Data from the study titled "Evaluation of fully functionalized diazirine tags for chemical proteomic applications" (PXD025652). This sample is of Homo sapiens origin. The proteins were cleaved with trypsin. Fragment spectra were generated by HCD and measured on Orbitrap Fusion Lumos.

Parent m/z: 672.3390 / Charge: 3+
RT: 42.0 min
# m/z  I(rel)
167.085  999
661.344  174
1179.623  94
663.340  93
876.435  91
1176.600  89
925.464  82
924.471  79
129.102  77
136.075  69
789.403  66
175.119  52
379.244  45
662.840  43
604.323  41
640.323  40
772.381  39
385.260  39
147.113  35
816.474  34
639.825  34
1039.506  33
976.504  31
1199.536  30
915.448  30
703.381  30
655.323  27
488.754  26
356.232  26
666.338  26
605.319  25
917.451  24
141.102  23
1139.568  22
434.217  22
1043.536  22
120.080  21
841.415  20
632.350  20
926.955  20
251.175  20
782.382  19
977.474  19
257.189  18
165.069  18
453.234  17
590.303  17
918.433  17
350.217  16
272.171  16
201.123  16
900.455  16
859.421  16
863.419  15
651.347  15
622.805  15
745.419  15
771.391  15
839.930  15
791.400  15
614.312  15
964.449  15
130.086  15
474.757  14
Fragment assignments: 136.075 immonium Y | 141.102 a2 | 175.119 y1 | 350.217 int VHL | 434.217 y3 | 488.754 b9²⁺ | 590.303 b6 | 604.323 y5 | 632.350 int PQGVHL | 661.344 y6 | 666.338 p-H2O³⁺ | 703.381 b7 | 772.381 y7-NH3 | 782.382 b15-H2O²⁺ | 789.403 y7 | 791.400 b15²⁺ | 816.474 b8 | 876.435 y8 | 915.448 y16-NH3²⁺ | 976.504 b9 | 1039.506 y9 | 1139.568 b10 | 1199.536 y10
Plausible peptides: {"APQGVHLIC(cam)YSQGGLVC(cam)R": 0.90}
Mods: carbamidomethylation on C9 and carbamidomethylation on C17; Chemical formula: C86H139N27O25S2; Calculated mass: 2013.9877 Da; Error: +3.7 ppm; Matched intensity: 29%; From protein: Lysosomal thioesterase PPT2 (PPT2, Q9UMR5); Taxon: Homo sapiens; Measured neutral mass: 2013.995 Da; Order not shown by the fragments: A1-H6, G14-L15, V16-C17